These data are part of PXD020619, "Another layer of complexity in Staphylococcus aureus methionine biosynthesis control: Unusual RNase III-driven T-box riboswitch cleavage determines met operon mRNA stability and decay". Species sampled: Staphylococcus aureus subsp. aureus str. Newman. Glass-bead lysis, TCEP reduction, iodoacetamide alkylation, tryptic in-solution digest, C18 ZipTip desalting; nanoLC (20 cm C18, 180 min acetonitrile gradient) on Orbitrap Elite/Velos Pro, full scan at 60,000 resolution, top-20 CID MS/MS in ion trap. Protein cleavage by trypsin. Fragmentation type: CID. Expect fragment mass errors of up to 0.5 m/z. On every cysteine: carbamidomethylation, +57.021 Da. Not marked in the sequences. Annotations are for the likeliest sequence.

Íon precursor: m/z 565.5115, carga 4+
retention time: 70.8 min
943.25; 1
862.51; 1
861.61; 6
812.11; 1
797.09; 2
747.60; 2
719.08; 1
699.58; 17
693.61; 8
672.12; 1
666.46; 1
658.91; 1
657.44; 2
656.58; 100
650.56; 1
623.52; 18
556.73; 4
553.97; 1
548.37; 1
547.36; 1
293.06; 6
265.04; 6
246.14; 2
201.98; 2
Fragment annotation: 246.14 -> y2+ +VK | 623.52 -> y16+++ | 656.58 -> y17+++ +V | 699.58 -> y18+++ +E | 293.06 -> b2+ +YE | 265.04 -> a2+
Best hit: YEVGEGMEKREENFADEVK
Confidence in the match: 90%
PTMs: none
Theoretical neutral mass: 2258.0161 Da
Precursor error: +0.3 ppm
Cleavages seen: 4 of 18
Protein match: Elongation factor Ts (tsf, A6QGF7)
Organism: Staphylococcus aureus
Measured neutral mass: 2258.017 Da
Residues the ladder does not order: G4-E17, V18-K19